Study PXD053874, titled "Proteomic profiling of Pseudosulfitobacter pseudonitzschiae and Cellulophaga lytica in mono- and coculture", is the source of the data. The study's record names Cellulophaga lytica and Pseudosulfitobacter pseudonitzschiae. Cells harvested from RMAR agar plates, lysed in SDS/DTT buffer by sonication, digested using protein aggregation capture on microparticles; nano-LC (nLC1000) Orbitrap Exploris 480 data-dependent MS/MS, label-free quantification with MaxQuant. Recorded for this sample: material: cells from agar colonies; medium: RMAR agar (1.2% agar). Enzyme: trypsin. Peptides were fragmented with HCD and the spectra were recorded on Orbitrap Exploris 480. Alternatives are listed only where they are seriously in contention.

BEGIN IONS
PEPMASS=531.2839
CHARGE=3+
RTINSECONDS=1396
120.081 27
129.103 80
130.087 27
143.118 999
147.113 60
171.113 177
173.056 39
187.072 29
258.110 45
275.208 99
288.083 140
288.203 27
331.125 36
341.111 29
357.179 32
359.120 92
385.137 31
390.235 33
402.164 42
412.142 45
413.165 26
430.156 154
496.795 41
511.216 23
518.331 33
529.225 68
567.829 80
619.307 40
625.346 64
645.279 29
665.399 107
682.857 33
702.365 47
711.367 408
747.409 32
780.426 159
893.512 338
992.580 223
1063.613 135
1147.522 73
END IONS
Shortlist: {"GIGDDAAVIDFKDKK": "very strong, 99%"}
Modified residues: none; Chemical formula: C70H114N18O24; Error: +2.8 ppm; Share of listed intensity explained: 87%; Cleavages seen: 13 of 14; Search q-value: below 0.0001; From protein: Thiamine-monophosphate kinase (thiL, F0R9K3); Species: Cellulophaga lytica; Order not fixed by the main ion series: G1-I2
Fragment annotation:
m/z 120.081: imm(F)
m/z 129.103: y1-H2O
m/z 130.087: y1-NH3
m/z 143.118: a2
m/z 147.113: y1
m/z 171.113: b2
m/z 173.056: int GD
m/z 187.072: int DA
m/z 258.110: int DAA
m/z 275.208: y2
m/z 288.083: int GDD
m/z 357.179: int DAAV
m/z 359.120: int GDDA
m/z 390.235: y3
m/z 496.795: y8(2+)
m/z 511.216: b6-H2O
m/z 518.331: y4
m/z 529.225: b6
m/z 567.829: y10(2+)
m/z 625.346: y11(2+)
m/z 665.399: y5
m/z 682.857: y12(2+)
m/z 702.365: y13-H2O(2+)
m/z 711.367: y13(2+)
m/z 780.426: y6
m/z 893.512: y7
m/z 992.580: y8
m/z 1063.613: y9